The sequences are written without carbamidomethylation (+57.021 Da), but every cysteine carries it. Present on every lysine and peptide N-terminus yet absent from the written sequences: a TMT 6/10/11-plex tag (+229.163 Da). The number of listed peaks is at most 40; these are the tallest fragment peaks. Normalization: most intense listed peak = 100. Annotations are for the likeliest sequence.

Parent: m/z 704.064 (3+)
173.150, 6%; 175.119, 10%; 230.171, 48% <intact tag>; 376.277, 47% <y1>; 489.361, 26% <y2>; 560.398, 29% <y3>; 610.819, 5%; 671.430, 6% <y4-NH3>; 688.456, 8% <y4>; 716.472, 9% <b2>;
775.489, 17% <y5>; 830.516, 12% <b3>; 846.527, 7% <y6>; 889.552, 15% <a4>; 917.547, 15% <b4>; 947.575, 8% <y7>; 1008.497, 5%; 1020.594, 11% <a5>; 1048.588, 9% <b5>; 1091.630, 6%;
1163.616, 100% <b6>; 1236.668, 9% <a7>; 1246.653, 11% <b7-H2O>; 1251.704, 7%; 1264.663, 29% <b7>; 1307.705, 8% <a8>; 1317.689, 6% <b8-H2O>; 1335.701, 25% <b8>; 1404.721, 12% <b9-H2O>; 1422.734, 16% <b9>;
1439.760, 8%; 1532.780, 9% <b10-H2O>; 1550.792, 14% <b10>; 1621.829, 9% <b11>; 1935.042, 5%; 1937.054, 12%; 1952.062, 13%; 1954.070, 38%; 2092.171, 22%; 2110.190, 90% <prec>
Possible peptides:
* KENSMDTASQAIK: 0.99
Modifications: only the fixed ones
Calculated monoisotopic mass: 2109.1708 Da
Explained intensity: 81%
Bonds covered: 11 of 12
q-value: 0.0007
From protein: Suppressor of IKBKE 1 (SIKE1, Q9BRV8)
Taxon: Homo sapiens
Precursor neutral mass: 2109.170 Da
Order not fixed by the main ion series: K1-E2

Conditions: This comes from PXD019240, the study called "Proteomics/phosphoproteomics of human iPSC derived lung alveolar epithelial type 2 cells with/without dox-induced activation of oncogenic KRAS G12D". This one is from Homo sapiens. Tryptic digestion, TMT 10-plex labelling of eight samples, pooling, basic reversed-phase HPLC into 12 fractions; each fraction analysed directly for proteome and after phosphopeptide enrichment; HCD on Q Exactive HF-X; MaxQuant/Andromeda peak lists. The sample: strain: iPSC line with NKX2-1 GFP and SFTPC tdTomato reporters; material: iPSC-derived alveolar epithelial type 2 cells; genotype: doxycycline-inducible KRAS G12D in AAVS1; extract: whole proteome; tmt mix: doxycycline vs vehicle. Protein digestion was performed with trypsin. Tandem mass spectra were obtained on Q Exactive HF-X. These are deconvoluted peaks, so an ion of higher charge, the precursor included, can appear at its 1+ m/z.